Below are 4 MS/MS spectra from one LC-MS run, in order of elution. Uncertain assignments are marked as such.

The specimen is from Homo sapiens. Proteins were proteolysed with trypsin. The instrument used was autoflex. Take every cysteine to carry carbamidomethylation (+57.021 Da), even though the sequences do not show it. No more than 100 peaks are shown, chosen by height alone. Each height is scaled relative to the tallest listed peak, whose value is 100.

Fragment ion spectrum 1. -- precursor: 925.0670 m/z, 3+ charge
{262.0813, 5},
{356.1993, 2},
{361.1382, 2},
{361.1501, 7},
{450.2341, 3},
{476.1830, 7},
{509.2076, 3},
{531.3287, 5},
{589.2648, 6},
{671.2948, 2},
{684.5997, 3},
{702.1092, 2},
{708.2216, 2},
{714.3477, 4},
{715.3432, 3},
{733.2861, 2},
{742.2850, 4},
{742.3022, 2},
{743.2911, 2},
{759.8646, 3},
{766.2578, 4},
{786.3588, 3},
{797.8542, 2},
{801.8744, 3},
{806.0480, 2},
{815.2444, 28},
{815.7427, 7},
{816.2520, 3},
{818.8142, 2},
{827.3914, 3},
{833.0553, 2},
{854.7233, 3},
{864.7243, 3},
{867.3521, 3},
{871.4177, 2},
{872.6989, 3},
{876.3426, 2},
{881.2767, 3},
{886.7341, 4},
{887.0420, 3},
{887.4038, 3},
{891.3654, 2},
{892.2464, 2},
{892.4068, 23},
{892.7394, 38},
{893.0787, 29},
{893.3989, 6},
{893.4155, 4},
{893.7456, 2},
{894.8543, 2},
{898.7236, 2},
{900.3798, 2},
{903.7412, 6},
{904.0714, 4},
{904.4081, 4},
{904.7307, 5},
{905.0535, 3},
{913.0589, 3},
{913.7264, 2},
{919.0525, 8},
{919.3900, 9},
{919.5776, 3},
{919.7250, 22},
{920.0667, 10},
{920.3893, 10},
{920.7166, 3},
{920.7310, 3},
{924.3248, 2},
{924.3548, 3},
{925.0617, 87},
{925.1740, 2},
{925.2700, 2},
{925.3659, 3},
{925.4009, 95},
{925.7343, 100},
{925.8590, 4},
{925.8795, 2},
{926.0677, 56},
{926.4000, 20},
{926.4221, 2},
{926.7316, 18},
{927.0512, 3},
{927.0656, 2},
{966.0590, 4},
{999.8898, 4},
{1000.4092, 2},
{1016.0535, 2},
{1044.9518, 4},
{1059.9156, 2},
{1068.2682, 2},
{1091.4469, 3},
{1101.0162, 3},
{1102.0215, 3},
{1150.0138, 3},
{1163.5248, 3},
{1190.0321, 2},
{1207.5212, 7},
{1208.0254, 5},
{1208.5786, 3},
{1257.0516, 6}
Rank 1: NM[Oxidation]VDLVNTHHLHSSS[Phospho]DDEDDRLK
Confidence: weak, 40%
Other candidates: NM[Oxidation]VDLVNTHHLHSS[Phospho]SDDEDDRLK (very weak, 30%); NM[Oxidation]VDLVNTHHLHS[Phospho]SSDDEDDRLK (very weak, 30%)
Too few site-determining ions to place the modification firmly.
Fragment assignments for the first candidate: b2 262.0813, b3 361.1501, b4 476.1830, y4 531.3287, b5 589.2648, b6-NH3 671.2948, b12^2 714.3477, y12-H2O^2 733.2861, y12^2 742.2850, y14^2 867.3521, b15-NH3^2 876.3426, y22^3 887.0420, parent-H3PO4^3 892.4068, parent-H3PO4^3 iso1 892.7394, parent-H3PO4^3 iso2 893.0787, b16-H3PO4^2 893.3989, parent-H3PO4^3 iso3 893.4155, parent-H2O^3 919.0525, parent-H2O^3 iso1 919.3900, parent-H2O^3 iso2 919.7250, parent-H2O^3 iso3 920.0667, parent^3 925.0617, b17^2 999.8898

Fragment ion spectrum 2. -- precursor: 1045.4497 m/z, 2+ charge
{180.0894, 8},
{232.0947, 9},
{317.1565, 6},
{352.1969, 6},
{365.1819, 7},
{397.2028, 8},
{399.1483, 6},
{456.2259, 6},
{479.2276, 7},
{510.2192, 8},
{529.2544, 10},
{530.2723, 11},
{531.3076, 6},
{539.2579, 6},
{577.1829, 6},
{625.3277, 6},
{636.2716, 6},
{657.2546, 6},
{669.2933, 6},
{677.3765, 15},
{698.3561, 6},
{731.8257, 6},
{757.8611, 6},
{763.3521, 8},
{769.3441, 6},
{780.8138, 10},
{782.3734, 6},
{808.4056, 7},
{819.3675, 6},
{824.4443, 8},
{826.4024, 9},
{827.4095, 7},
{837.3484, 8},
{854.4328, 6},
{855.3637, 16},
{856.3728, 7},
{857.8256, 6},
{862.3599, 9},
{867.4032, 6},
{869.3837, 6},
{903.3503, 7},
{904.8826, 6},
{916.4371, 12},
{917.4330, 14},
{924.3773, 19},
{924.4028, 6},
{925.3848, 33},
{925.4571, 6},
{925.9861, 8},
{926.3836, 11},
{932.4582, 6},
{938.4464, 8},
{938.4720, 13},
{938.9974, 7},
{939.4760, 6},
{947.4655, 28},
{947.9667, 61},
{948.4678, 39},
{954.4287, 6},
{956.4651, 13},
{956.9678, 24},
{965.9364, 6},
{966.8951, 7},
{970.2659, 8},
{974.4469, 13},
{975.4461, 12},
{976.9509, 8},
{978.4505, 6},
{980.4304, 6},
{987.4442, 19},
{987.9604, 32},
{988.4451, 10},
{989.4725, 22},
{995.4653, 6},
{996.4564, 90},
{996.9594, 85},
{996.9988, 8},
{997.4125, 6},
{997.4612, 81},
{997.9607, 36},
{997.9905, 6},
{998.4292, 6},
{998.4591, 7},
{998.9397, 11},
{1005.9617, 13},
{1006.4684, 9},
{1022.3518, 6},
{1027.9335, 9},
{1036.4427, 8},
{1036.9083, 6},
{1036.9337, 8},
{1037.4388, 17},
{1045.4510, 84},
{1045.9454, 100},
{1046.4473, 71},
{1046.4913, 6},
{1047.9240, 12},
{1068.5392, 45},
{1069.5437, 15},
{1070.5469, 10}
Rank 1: RTS[Phospho]ETSIS[Phospho]PPGSSIGSPNR
Confidence: very weak, 25%
Other candidates: RT[Phospho]SETSIS[Phospho]PPGSSIGSPNR (very weak, 10%); RTSET[Phospho]SIS[Phospho]PPGSSIGSPNR (very weak, 10%)
Too few site-determining ions to place the modification firmly.
Fragment assignments for the first candidate: b4-H3PO4 456.2259, y5 530.2723, y6-H2O 625.3277, b14-H3PO4^2 731.8257, b14^2 780.8138, b7-H2O 837.3484, b7 855.3637, b7 iso1 856.3728, b8-H3PO4 924.3773, parent-H3PO4^2 996.4564, parent-H3PO4^2 iso1 996.9594, parent-H3PO4^2 iso2 997.4612, parent-H3PO4^2 iso3 997.9607, b8 1022.3518, parent-H2O^2 1036.4427, parent^2 1045.4510, parent^2 iso1 1045.9454, parent^2 iso2 1046.4473, y11 1068.5392, y11 iso1 1069.5437, y11 iso2 1070.5469

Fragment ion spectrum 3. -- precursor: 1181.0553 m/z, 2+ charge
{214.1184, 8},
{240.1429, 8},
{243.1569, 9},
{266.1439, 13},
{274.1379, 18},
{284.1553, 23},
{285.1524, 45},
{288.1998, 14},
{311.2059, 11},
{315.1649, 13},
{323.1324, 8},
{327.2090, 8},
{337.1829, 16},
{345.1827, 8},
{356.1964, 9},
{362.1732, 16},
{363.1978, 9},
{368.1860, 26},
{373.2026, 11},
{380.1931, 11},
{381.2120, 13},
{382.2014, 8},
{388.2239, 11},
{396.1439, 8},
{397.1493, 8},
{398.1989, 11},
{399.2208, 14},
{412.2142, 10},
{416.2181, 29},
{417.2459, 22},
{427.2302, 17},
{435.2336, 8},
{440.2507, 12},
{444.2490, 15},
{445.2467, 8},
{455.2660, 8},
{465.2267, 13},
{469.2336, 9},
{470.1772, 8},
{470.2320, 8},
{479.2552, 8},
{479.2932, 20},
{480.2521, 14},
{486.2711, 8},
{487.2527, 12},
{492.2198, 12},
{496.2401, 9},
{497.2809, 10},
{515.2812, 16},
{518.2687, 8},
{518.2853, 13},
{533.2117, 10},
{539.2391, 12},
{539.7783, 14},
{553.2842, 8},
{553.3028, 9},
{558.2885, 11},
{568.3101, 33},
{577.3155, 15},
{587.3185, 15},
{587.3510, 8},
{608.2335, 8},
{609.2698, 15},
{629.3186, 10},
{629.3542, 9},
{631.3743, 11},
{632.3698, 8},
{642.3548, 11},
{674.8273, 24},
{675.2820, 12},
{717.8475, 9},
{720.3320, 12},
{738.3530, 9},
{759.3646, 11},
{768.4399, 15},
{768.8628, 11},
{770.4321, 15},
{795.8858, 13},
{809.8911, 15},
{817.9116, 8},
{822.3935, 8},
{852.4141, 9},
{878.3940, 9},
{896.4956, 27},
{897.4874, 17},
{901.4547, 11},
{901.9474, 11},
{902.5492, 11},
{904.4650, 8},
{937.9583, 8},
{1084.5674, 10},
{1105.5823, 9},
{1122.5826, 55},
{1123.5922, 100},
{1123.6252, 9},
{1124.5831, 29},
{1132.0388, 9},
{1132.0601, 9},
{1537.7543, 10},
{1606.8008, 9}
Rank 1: VTTAAAAAATS[Phospho]QDPEQHLTELR
Confidence: strong, 90%
Other candidates: VTTAAAAAAT[Phospho]SQDPEQHLTELR (very weak, 5%)
Too few site-determining ions to place the modification firmly.
Fragment assignments for the first candidate: int AAA 214.1184, int TTA 274.1379, b3-H2O 284.1553, int AAAA 285.1524, y2 288.1998, int TAAA 315.1649, b4 373.2026, y3 417.2459, b5 444.2490, int QHLT 480.2521, int PEQH 492.2198, b6-H2O 497.2809, b6 515.2812, y4 518.2853, b7-H2O 568.3101, y5 631.3743, y11-NH3^2 674.8273, y12-H3PO4^2 717.8475, y6 768.4399, y7 896.4956, y9-NH3 1105.5823, y9 1122.5826, parent-H3PO4^2 1132.0601, y14-H3PO4 1606.8008

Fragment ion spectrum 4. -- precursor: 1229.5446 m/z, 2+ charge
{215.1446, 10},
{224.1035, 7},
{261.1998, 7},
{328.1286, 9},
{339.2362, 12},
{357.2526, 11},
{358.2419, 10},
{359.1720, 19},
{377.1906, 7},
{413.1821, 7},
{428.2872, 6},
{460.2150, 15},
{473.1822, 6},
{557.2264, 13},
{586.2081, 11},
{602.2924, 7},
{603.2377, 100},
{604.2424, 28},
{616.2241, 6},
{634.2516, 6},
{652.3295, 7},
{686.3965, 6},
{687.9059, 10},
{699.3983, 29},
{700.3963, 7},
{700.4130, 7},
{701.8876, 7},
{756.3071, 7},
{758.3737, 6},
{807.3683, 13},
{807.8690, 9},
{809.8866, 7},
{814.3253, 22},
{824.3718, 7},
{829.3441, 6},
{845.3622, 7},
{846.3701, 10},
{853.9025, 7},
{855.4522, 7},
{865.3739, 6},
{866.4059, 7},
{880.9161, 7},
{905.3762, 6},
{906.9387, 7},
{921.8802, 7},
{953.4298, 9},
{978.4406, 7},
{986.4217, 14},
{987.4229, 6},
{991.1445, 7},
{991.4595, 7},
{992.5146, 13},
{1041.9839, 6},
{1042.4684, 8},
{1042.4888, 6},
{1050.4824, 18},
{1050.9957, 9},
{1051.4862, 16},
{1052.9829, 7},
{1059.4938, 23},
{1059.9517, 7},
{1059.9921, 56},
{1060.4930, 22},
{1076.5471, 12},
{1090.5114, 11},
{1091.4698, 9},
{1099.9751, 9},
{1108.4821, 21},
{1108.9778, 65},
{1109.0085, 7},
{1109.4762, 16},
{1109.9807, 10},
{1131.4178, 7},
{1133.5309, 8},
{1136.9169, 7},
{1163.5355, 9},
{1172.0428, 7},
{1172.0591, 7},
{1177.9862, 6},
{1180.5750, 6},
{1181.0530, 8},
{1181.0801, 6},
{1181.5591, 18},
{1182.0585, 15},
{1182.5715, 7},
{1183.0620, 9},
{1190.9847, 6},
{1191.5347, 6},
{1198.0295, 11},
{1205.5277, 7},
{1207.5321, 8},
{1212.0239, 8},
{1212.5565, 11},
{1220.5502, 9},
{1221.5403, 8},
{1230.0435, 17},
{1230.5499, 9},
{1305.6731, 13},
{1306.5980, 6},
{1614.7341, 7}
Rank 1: EIPFNEDPNPNTHSS[Phospho]GPSTPLK
Confidence: moderate, 70%
Other candidates: EIPFNEDPNPNTHS[Phospho]SGPSTPLK (very weak, 20%); EIPFNEDPNPNTHSSGPST[Phospho]PLK (very weak, 5%)
Too few site-determining ions to place the modification firmly.
Fragment assignments for the first candidate: y3-H2O 339.2362, y3 357.2526, int PFN 359.1720, int PFNED 603.2377, int PFNED iso1 604.2424, y7 699.3983, y7 iso1 700.3963, y15-H3PO4^2 758.3737, y15^2 807.3683, y15^2 iso1 807.8690, b7 845.3622, y9-H3PO4 855.4522, y8 866.4059, y9 953.4298, y18^2 986.4217, y10-H3PO4 992.5146, y20-H3PO4^2 1059.4938, y19^2 1059.9517, y20-H3PO4^2 iso1 1059.9921, y20-H3PO4^2 iso2 1060.4930, y10 1090.5114, b20^2 1099.9751, y20^2 1108.4821, parent-H3PO4^2 1180.5750, parent-H3PO4^2 iso1 1181.0801, y11 1191.5347, parent-H2O^2 1220.5502